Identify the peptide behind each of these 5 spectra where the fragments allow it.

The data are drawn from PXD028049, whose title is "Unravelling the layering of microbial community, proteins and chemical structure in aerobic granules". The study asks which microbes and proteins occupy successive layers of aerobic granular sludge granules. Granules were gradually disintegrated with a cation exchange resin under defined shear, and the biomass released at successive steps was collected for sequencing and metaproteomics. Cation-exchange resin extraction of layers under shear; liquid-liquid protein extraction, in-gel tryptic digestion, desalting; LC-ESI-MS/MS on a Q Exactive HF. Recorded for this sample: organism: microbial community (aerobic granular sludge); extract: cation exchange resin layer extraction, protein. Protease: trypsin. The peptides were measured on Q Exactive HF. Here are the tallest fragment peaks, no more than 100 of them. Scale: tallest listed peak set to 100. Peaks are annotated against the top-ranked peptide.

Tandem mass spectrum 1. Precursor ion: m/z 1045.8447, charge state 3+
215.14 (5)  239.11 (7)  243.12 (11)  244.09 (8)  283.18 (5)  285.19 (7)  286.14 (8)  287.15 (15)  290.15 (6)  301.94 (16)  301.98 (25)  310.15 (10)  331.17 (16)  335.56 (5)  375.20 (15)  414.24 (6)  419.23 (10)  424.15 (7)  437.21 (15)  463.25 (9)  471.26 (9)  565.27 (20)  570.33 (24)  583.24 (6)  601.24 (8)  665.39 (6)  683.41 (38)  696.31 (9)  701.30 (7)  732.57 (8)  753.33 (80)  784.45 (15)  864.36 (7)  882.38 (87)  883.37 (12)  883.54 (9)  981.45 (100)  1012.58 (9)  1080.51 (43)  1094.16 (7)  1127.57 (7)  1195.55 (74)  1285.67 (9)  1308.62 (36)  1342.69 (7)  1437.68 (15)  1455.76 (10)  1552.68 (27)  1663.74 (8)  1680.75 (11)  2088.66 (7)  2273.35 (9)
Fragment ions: {"981.45": "y8", "882.38": "y7", "753.33": "y6", "1195.55": "y10", "1080.51": "y9", "683.41": "b7", "1308.62": "y11", "1552.68": "y13", "570.33": "b6", "565.27": "y4", "1437.68": "y12", "437.21": "y3", "784.45": "b8", "1680.75": "y14", "1455.76": "b15", "471.26": "b5", "696.31": "y5", "1285.67": "b13", "1012.58": "b10", "244.09": "int. QD", "1663.74": "y14-NH3", "286.14": "int. EGV", "864.36": "y7-H2O", "1342.69": "b14", "285.19": "b3", "290.15": "y2", "414.24": "b4", "215.14": "int. IT"}
Likeliest peptide: VGKEGVITVEDGTGLQDELDVVEGMQFDR, very high
Order taken from the database: V1-K3, V9-E10, D11-T13, D28-R29

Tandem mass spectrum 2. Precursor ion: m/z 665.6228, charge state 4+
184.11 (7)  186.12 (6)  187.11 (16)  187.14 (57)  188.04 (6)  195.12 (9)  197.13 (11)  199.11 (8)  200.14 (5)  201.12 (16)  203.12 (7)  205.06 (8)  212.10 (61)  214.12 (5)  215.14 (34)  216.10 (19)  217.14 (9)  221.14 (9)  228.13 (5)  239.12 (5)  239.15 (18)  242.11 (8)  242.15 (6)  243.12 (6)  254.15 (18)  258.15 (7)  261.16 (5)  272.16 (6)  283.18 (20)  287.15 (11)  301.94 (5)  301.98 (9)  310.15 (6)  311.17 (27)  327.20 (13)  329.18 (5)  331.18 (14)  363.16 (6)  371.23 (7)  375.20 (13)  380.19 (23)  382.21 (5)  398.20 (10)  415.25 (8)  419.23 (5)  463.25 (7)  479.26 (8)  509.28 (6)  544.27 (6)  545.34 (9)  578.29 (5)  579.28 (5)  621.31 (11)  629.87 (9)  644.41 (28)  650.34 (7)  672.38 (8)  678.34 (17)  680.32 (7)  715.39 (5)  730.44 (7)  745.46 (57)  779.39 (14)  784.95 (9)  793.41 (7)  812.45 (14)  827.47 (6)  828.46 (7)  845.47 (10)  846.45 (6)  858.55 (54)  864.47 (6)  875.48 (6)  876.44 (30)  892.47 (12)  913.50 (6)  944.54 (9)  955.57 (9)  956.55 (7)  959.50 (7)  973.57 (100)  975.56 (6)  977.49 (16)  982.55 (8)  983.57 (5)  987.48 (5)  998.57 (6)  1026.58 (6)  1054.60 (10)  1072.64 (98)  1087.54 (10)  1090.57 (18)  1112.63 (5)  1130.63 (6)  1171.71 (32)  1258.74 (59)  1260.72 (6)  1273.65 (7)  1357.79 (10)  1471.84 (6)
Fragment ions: {"973.57": "y8", "1072.64": "y9", "212.10": "int. PN", "1258.74": "y11", "187.14": "a2", "745.46": "y6", "858.55": "y7", "215.14": "b2", "1171.71": "y10", "644.41": "y5", "311.17": "int. PNV", "1090.57": "b10", "254.15": "b3-H2O", "201.12": "int. TV", "187.11": "int. VS", "892.47": "b8", "197.13": "b2-H2O", "1357.79": "y12", "398.20": "int. PNVS", "955.57": "y8-H2O", "629.87": "y11^2", "784.95": "y14^2", "545.34": "y4", "195.12": "y3^2", "199.11": "int. PT", "205.06": "int. GM(ox)", "956.55": "y8-NH3", "793.41": "b7", "258.15": "y2-H2O", "184.11": "int. PN-CO", "371.23": "y3-H2O", "186.12": "int. NV-CO", "272.16": "b3", "1471.84": "y13", "864.47": "a8", "1026.58": "b10-CH4SO", "214.12": "int. NV"}
Likeliest peptide: LTGM(ox)AFRVPTPNVSVVDLTVRLEK at M+1, high
Order taken from the database: L1-T2, M4-R7, P9-T10, L22-K24

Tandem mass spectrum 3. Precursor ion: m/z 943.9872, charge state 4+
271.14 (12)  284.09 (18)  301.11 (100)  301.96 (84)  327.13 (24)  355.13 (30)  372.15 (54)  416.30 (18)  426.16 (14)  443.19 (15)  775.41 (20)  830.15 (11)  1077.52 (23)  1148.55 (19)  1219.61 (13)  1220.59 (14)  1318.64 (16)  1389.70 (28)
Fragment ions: {"301.11": "b3", "372.15": "b4", "355.13": "b4-NH3", "1389.70": "y13", "1077.52": "y9", "775.41": "y6", "1148.55": "y10", "284.09": "b3-NH3", "416.30": "y3", "1318.64": "y12", "443.19": "b5", "426.16": "b5-NH3", "271.14": "int. AQA"}
Likeliest peptide: ANDAAGDGTTTATVLAQAIITEGLKAVAAGMNPM(ox)DLKR, moderate; alternatively ANDAAGDGTTTATVLAQAIITEGLKAVAAGM(ox)NPMDLKR, very low

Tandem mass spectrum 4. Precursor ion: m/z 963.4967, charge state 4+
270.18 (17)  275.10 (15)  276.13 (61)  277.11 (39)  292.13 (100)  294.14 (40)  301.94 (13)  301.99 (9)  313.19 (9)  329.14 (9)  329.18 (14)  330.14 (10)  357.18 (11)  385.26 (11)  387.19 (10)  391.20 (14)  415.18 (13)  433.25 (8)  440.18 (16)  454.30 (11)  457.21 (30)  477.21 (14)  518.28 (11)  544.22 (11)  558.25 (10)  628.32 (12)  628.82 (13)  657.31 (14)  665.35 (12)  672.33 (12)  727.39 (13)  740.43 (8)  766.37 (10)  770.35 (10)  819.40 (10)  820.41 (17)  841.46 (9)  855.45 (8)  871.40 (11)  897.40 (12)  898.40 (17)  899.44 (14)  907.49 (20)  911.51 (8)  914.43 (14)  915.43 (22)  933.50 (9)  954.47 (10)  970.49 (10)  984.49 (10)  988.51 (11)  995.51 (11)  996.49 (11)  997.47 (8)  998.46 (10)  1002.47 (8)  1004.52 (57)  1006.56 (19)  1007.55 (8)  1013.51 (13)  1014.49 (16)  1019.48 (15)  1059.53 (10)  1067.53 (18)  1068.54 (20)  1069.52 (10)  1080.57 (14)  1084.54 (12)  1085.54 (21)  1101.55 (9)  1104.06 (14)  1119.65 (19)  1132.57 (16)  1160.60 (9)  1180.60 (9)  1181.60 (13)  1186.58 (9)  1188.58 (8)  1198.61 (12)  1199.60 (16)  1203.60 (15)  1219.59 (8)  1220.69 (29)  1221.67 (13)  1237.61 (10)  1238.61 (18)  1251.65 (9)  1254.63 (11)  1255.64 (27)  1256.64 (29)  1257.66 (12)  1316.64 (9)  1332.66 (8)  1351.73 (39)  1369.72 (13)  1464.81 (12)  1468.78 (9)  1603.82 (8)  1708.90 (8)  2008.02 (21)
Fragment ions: {"1004.52": "y17^2", "1351.73": "y11", "1220.69": "y10", "2008.02": "y17", "1068.54": "y18^2", "907.49": "y7", "1006.56": "y8", "1119.65": "y9", "1132.57": "b10", "1203.60": "b11", "1019.48": "b9", "1104.06": "y19^2", "477.21": "b4", "415.18": "int. PTTD", "1464.81": "y12", "665.35": "y5", "544.22": "int. PTTDE", "518.28": "y4", "995.51": "y17-H2O^2", "1059.53": "y18-H2O^2", "330.14": "b3", "766.37": "b14^2", "387.19": "y3-H2O", "1251.65": "y22-NH3^2", "1186.58": "b11-NH3", "313.19": "int. QAL", "329.14": "int. AEQ", "1160.60": "y20^2", "1708.90": "y14", "1332.66": "b12"}
Likeliest peptide: NTNFEDAKVLAEQALAQPTTDELMTLVNKFIEEK, very high
Order taken from the database: N1-N3, E5-V9, Q13-A14, P18-T20, D21-E22, N28-K29, I31-K34

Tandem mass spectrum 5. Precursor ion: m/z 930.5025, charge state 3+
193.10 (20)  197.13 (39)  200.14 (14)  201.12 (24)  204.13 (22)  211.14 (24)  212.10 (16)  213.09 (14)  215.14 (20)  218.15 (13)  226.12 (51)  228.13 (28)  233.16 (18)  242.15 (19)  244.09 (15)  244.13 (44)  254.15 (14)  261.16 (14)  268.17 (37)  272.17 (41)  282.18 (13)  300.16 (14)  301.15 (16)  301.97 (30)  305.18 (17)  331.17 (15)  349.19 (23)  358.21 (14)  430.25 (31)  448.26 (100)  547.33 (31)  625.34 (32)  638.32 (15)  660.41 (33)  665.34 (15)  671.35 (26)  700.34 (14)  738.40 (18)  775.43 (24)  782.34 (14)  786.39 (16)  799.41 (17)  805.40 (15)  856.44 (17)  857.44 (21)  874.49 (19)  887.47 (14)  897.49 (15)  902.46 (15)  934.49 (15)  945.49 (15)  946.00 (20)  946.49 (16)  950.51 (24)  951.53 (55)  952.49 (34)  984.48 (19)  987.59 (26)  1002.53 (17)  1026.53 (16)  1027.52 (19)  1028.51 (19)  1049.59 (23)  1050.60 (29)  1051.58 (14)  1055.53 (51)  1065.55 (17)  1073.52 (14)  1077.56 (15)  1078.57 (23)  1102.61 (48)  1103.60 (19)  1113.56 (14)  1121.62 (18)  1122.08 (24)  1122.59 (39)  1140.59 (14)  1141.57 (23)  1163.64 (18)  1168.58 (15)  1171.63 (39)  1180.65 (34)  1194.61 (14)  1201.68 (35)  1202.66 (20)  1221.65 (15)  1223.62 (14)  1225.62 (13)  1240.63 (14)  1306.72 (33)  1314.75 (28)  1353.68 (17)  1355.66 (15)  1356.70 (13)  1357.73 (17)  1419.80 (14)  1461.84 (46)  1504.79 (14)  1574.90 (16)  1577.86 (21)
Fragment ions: {"448.26": "b4", "226.12": "int. VSG-H2O", "1102.61": "y10", "1461.84": "y13", "244.13": "int. VSG", "1171.63": "y22^2", "1122.59": "y21^2+i", "1201.68": "y11", "660.41": "y6", "547.33": "b5", "430.25": "b4-H2O", "1314.75": "y12", "987.59": "y9", "201.12": "y4-NH3^2", "775.43": "y7", "1122.08": "y21^2", "349.19": "b3", "1078.57": "y20^2", "204.13": "y2", "193.10": "a2", "874.49": "y8", "1065.55": "b20^2", "305.18": "y3", "1357.73": "y25-H2O^2", "301.15": "int. VSGG", "786.39": "b15-NH3^2", "1574.90": "y14", "331.17": "b3-H2O", "1113.56": "y21-NH3^2"}
Likeliest peptide: GYKVVSGGTDNHLFLVDLVDKNLTGK, very high
Order taken from the database: G1-K3, G7-H12, K21-L23, G25-K26